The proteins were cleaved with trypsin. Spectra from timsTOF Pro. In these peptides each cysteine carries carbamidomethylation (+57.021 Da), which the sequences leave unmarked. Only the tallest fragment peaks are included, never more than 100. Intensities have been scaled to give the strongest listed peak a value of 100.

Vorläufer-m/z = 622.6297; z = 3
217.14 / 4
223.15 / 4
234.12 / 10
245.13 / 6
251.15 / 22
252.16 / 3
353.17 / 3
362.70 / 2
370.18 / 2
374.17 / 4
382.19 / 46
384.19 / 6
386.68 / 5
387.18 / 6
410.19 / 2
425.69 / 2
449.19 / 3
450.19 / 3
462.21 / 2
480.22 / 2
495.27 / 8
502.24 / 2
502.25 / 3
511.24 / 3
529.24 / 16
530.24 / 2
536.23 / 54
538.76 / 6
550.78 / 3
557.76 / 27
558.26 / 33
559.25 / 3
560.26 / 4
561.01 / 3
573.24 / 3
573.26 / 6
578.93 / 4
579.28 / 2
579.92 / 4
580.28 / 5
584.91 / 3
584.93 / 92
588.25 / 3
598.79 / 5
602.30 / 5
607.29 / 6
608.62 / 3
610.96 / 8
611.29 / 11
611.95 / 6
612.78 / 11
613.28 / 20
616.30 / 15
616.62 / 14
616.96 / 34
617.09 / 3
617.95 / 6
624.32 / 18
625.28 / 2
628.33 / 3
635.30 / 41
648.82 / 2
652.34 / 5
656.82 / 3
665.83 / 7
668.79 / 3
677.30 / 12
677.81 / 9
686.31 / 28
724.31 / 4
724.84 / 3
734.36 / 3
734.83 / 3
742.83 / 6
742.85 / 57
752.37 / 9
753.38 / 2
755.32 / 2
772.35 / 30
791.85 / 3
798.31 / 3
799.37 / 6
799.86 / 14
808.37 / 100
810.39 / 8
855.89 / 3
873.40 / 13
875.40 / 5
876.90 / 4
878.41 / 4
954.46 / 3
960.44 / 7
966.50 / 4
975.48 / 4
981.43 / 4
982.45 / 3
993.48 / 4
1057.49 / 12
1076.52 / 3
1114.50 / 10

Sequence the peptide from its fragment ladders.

The precursor is at m/z 622.6297, its charge is 3+, and its neutral mass is 1864.867 Da.

Starting from water plus a proton (19.018), the y series reads from the C-terminus:
y 449.19: +430.17 = an unread stretch
y 536.23: +87.04 = S
y 635.30: +99.07 = V
y 772.35: +137.05 = H
y 873.40: +101.05 = T
y 960.44: +87.04 = S
y 1057.49: +97.05 = P
y 1114.50: +57.01 = G
Subtract the last y ion from the whole peptide (MH+): 751.37 = an unread stretch

Reading from the N-terminal end, the b series starts at a proton (1.007):
b2 251.15: +250.14 = maybe H + L/I; order not shown
b3 382.19: +131.04 = M
b4 495.27: +113.08 = L/I
b5 624.32: +129.05 = E
b6 752.37: +128.05 = Q
b 993.48: +241.11 = an unread stretch

From these steps alone: [250.14 Da]MLEQGPSTHVS[430.17 Da]. I and L are not distinguished.

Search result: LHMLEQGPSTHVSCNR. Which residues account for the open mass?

Gap 250.14 -> LH (250.143)
Gap 430.17 -> C(+57.02)NR (430.175)
The whole peptide comes to 1864.867 Da, against 1864.867 measured.

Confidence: 99%
Explained peaks: a2 at 223.15, internal ML at 245.13, b2 at 251.15, internal MLE at 374.17, b3 at 382.19, y6(2+) at 386.68, y3 at 449.19, b4 at 495.27, internal MLEQ at 502.24, internal HMLE at 511.24, y9(2+) at 529.24, y4 at 536.23, b10-18(2+) at 538.76, y10(2+) at 557.76, y10(2+) 13C at 558.26, y15(3+) at 584.93, b11-18(2+) at 607.29, y11-18(2+) at 612.78, y11-17(2+) at 613.28, b11(2+) at 616.30, prec-18(3+) at 616.62, prec-17(3+) at 616.96, b5 at 624.32, y5 at 635.30, b12(2+) at 665.83, y12-18(2+) at 677.30, y12(2+) at 686.31, b6-18 at 734.36, y13(2+) at 742.85, b6 at 752.37, y6-17 at 755.32, y6 at 772.35, y14-18(2+) at 799.37, y14-17(2+) at 799.86, y14(2+) at 808.37, y7 at 873.40, y15(2+) at 876.90, y8 at 960.44, b9-18 at 975.48, b9 at 993.48, y9 at 1057.49, b10-18 at 1076.52, y10 at 1114.50